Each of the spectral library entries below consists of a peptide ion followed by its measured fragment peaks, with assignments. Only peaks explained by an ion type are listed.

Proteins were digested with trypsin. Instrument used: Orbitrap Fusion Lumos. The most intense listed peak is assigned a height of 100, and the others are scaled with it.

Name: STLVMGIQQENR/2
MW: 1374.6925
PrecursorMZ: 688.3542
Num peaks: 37
104.052 1 M immonium
161.092 4 a2
171.076 7 b2-H2O
175.119 4 y1
185.165 6 internal-LV-CO
187.144 1 internal-TL-CO
189.087 8 b2
203.121 3 internal-VM-CO
213.160 4 internal-LV
215.139 2 internal-TL
231.115 1 internal-VM
272.136 2 y2-NH3
284.160 56 b3-H2O
288.136 2 internal-VMG
289.161 7 y2
299.173 1 internal-GIQ
302.171 21 b3
373.244 6 a4
383.226 2 b4-H2O
401.181 1 y3-NH3
401.238 10 b4
418.203 4 y3
529.232 2 y4-NH3
546.261 9 y4
571.291 1 b6-H2O
656.309 3 y5-H2O
657.294 5 y5-NH3
674.320 21 y5
787.404 12 y6
827.398 5 y7-NH3
844.425 79 y7
957.456 1 y8-H2O
958.440 7 y8-NH3
975.466 100 y8
1057.509 2 y9-NH3
1074.534 30 y9
1187.619 7 y10
ID confidence: 0.99

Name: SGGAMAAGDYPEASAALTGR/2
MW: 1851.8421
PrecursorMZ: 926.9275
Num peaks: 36
104.052 3 M immonium
136.075 3 Y immonium
175.118 5 y1
184.071 2 b3-H2O
202.082 19 b3
227.101 2 internal-PE
232.139 4 y2
244.090 3 internal-AGD
245.126 9 a4
255.107 8 b4-H2O
273.118 23 b4
298.140 4 internal-PEA
333.187 8 y3
376.164 3 a5
386.148 12 b5-H2O
404.160 8 b5
446.271 10 y4
447.202 3 a6
457.184 9 b6-H2O
475.198 10 b6
517.310 5 y5
527.246 4 internal-PEASAA
528.224 6 b7-H2O
588.345 3 y6
675.377 6 y7
718.289 3 b9
746.417 18 y8
875.458 4 y9
954.499 3 y10-H2O
972.509 100 y10
1135.572 69 y11
1250.588 8 y12
1289.619 3 y13-H2O
1307.624 51 y13
1378.654 58 y14
1449.694 31 y15
ID confidence: 0.99

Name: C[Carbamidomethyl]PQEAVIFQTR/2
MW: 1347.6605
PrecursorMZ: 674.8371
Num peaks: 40
101.071 12 Q immonium
120.081 3 F immonium
133.043 18 a1
158.092 4 y1-NH3
175.119 16 y1
198.124 5 internal-PQ-CO
226.118 20 internal-PQ
230.094 10 a2
240.078 14 b2-H2O
259.138 5 y2-NH3
276.132 5 internal-FQ
276.166 8 y2
300.155 3 internal-EAV
311.134 3 internal-QEA-H2O
329.146 7 internal-QEA
355.160 14 internal-PQE
368.140 4 b3-H2O
369.122 17 b3-NH3
386.148 31 b3
387.195 5 y3-NH3
404.224 11 y3
426.199 11 internal-PQEA
497.181 3 b4-H2O
498.165 11 b4-NH3
515.188 13 b4
525.268 3 internal-PQEAV
534.267 8 y4-NH3
551.292 46 y4
569.198 5 b5-NH3
586.221 9 b5
664.376 66 y5
685.295 4 b6
763.445 59 y6
834.482 100 y7
945.510 12 y8-H2O
963.523 90 y8
1073.571 17 y9-H2O
1074.557 42 y9-NH3
1091.583 61 y9
1188.633 14 y10
ID confidence: 0.99